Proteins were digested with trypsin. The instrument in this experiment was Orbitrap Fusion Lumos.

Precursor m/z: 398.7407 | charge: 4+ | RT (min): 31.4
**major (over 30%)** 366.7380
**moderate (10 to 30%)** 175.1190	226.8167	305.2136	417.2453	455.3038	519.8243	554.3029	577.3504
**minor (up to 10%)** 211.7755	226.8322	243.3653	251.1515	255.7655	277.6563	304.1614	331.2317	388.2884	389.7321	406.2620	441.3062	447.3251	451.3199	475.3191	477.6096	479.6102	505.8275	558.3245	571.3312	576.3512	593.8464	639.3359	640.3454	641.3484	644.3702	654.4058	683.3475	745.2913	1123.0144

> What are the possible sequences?
1. (tmtpro)-TAK(tmtpro)EHIER 0.99

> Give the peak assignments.
m/z 175.1190: y(1)
m/z 277.6563: y(4)^2+
m/z 304.1614: y(2)
m/z 305.2136: whole tag
m/z 406.2620: b(1)
m/z 417.2453: y(3)
m/z 455.3038: b(3)^2+
m/z 519.8243: b(4)^2+
m/z 554.3029: y(4)
m/z 558.3245: y(6)^2+
m/z 593.8464: y(7)^2+
m/z 683.3475: y(5)

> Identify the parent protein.
Lon protease 2 (lon2, Q6MGP8), residues 138 to 145.